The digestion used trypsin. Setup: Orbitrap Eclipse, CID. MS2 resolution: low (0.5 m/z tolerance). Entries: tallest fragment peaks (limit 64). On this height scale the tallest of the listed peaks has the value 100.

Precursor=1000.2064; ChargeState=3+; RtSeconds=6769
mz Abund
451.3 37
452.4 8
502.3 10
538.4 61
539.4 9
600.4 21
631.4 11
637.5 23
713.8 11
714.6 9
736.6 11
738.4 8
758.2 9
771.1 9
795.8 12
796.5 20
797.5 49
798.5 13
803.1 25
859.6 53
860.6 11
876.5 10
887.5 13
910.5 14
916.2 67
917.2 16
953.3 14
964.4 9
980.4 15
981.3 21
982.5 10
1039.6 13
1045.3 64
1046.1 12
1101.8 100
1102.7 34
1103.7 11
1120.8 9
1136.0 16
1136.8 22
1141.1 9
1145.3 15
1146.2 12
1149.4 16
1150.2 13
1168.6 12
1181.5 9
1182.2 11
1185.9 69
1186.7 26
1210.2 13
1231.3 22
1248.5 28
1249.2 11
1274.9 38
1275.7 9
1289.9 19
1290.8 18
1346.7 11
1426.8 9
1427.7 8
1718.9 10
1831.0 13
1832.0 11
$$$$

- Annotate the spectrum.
  y1 +K[TMTpro]	451.3
y2 +S	538.4
y3 +V	637.5
y4 +C[Carbamidomethyl]	797.5
y5 +L	910.5
y6 +E	1039.6
y7 +E	1168.6
b5	876.5
b9	1346.7
b10++ +E	738.4
b11++ +E	803.1
b12++ +L	859.6
b13 +L	1831.0
b13++	916.2
b14++ +E	980.4
b15++ +E	1045.3
b16++ +L	1101.8
b19++ +C[Carbamidomethyl]VS	1274.9
y1 isotope	452.4
y2 isotope	539.4
y4 isotope	798.5
b13 isotope	1832.0

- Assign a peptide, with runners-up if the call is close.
  [TMTpro]-ESILEILDEEELLEELC[Carbamidomethyl]VSK[TMTpro]
Chance of being right: 0.99